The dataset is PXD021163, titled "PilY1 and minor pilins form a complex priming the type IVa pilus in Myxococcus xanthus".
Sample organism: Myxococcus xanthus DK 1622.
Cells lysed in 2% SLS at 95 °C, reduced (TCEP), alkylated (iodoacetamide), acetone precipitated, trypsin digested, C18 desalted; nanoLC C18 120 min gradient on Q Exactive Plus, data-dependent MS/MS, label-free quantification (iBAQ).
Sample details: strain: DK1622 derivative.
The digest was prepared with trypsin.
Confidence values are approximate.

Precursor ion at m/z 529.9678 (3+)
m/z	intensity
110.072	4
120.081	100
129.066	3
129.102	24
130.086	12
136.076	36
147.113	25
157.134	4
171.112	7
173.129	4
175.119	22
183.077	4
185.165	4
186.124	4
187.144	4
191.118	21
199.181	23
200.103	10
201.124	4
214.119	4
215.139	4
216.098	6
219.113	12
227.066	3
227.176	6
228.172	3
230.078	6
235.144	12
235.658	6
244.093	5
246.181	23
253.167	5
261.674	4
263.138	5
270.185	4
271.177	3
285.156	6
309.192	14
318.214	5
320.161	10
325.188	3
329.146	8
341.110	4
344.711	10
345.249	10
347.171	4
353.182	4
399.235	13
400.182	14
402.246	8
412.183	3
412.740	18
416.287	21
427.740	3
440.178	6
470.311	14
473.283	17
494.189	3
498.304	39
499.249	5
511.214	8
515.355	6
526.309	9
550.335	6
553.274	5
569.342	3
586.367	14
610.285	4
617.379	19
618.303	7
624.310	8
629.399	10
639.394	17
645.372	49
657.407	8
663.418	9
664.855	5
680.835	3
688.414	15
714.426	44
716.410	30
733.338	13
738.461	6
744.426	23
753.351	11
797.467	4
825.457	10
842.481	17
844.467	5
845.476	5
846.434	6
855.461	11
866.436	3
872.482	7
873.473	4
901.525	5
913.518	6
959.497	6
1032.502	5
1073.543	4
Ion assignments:
m/z 120.081: immonium F
m/z 645.372: b5
m/z 498.304: b4
m/z 716.410: b6
m/z 147.113: y1
m/z 129.102: y1-H2O
m/z 744.426: y7
m/z 246.181: y2
m/z 416.287: y4
m/z 191.118: b3-H2O²⁺
m/z 617.379: a5
m/z 688.414: a6
m/z 470.311: a4
m/z 400.182: int DNVA
m/z 399.235: b3
m/z 130.086: y1-NH3
m/z 855.461: y8-NH3
m/z 345.249: y3
m/z 629.399: y6
m/z 329.146: int DNV
m/z 872.482: y8
m/z 285.156: int NVA
m/z 515.355: y5
m/z 959.497: b8
m/z 253.167: b2-NH3
m/z 845.476: b7 M+1
m/z 844.467: b7
m/z 173.129: y3²⁺
m/z 1073.543: b9
m/z 228.172: y2-H2O
m/z 427.740: y8-H2O²⁺
What it could be:
* LREVFAQDNVAVVK (prob. 99%)
Mods: none
Chemical formula: C71H118N20O21
Theoretical neutral mass: 1586.8780 Da
Error: +2.2 ppm
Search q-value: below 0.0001
Measured neutral mass: 1586.882 Da
Probably co-isolated: FAQGALANLR, 2+, precursor 530.80. Ions: y1 175.119, b2 219.113, b3 347.171, y3 402.246, y4 473.283, y5 586.367, y6 657.407, y7 714.426, y8 842.481, y9 913.518